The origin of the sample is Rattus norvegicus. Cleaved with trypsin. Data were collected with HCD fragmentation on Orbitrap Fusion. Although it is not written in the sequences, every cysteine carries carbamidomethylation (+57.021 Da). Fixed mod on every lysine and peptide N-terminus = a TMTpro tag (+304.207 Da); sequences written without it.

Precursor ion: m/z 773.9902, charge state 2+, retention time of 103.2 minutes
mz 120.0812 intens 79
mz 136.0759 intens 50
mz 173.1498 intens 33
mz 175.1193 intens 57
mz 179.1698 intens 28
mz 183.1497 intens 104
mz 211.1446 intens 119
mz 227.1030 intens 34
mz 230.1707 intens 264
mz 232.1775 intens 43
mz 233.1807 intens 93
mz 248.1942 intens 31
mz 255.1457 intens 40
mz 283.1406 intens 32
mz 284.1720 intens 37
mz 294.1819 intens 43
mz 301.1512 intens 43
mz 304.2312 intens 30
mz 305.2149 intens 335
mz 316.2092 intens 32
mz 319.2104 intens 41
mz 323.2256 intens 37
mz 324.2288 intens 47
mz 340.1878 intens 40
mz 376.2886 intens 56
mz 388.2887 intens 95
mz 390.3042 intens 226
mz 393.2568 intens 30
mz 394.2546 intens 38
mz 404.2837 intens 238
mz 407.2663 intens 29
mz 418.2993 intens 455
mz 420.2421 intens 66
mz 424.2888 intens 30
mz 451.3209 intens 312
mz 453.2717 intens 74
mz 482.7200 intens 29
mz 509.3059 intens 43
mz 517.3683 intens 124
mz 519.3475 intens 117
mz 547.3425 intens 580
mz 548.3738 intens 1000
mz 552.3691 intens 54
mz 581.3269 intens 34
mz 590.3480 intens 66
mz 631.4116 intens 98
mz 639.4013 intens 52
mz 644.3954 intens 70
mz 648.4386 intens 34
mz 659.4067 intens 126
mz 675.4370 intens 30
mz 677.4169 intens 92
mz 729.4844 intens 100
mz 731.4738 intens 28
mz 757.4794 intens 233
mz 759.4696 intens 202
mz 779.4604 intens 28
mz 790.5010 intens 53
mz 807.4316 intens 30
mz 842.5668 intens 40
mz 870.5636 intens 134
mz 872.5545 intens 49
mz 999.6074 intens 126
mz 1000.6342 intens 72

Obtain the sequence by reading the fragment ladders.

With a charge of 2+, the precursor at m/z 773.9902 amounts to 1545.966 Da as a neutral molecule.

y ions, from the C-terminus, starting at water plus a proton (19.018):
y1 451.3209: +432.3031 = K(+304.21)
y2 548.3738: +97.0529 = P
y3 677.4169: +129.0431 = E
y4 790.5010: +113.0841 = L/I
y6 1000.6342: +210.1332 = a gap, perhaps L/I + P
From: last y ion; to: whole peptide (MH+); difference: 546.34 = a gap, perhaps E + L/I, after taking off the terminal +304.21

Here is the b series, read from the N-terminus and starting from a proton (1.007):
b1 418.2993: +417.2920 = L/I with the terminal +304.21
b2 547.3425: +129.0432 = E
b3 644.3954: +97.0529 = P
b4 757.4794: +113.0840 = L/I
b5 870.5636: +113.0842 = L/I
b6 999.6074: +129.0438 = E
MH+ less water exceeds the last b ion by 529.36, corresponding to a gap, perhaps K(+304.21) + P

The spectrum matches LEPLLEPK, whose calculated mass is 1545.963 Da. The mass differences alone cannot distinguish L from I.

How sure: confident
Marked peaks: internal PL-CO = 183.1497; internal PL = 211.1446; internal EP = 227.1030; cleaved tag = 305.2149; internal PLL = 324.2288; internal EPL = 340.1878; a1 = 390.3042; b1 = 418.2993; y1 = 451.3209; internal EPLL = 453.2717; a2 = 519.3475; b2 = 547.3425; y2 = 548.3738; b3 = 644.3954; y3-H2O = 659.4067; y3 = 677.4169; a4 = 729.4844; b4 = 757.4794; y4 = 790.5010; a5 = 842.5668; b5 = 870.5636; b6 = 999.6074; y6 = 1000.6342